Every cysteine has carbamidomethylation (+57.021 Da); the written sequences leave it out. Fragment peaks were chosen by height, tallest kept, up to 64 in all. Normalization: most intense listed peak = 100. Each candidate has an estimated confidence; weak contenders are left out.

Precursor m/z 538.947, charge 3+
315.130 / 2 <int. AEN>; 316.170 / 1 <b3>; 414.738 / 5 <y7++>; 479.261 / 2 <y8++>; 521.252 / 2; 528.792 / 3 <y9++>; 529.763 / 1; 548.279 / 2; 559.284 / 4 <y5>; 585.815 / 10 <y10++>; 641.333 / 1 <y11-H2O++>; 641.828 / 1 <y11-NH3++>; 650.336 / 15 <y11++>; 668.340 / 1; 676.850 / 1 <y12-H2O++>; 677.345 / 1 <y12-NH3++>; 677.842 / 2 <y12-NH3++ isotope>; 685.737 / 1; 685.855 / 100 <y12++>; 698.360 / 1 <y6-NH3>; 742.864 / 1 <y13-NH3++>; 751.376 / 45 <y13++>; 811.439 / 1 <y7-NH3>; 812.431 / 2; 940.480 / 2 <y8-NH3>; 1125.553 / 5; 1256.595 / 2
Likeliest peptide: IMAENVELRPSEAR
Chance of being right: 99%
Monoisotopic mass: 1613.8195 Da
Matched intensity: 93%
Neutral mass: 1613.819 Da
Order taken from the database: L8-R9, P10-R14

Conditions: Taxonomy: Myxococcus xanthus DK 1622. Sample details: strain: DK1622 background; material: cells. The digest was prepared with trypsin. Data were collected with HCD fragmentation on Orbitrap Exploris 480.